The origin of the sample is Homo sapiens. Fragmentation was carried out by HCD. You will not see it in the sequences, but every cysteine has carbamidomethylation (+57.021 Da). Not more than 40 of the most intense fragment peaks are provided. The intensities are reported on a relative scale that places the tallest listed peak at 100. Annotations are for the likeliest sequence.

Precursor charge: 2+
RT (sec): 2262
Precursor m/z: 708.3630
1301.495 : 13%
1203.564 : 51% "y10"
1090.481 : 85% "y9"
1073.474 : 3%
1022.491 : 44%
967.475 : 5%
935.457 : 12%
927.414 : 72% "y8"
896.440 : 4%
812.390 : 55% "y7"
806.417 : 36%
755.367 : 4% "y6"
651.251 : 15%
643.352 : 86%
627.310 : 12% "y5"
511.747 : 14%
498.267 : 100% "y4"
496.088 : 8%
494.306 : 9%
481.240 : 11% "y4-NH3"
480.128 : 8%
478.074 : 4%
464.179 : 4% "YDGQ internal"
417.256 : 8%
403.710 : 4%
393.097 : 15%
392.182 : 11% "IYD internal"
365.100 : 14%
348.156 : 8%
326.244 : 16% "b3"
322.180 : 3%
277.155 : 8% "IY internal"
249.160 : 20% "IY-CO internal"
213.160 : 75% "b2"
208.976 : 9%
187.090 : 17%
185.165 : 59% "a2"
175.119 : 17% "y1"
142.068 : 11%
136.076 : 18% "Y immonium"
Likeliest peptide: LVIYDGQEPPER (near certain)
Molecular formula: C63H98N16O21; Precursor mass error: +1.6 ppm; Share of listed intensity explained: 64%; Cleavages seen: 8 of 11; Protein: Inositol hexakisphosphate kinase 3 (IP6K3, Q96PC2); Taxon: Homo sapiens; Precursor neutral mass: 1414.711 Da; Order taken from the database: L1-V2, P9-E11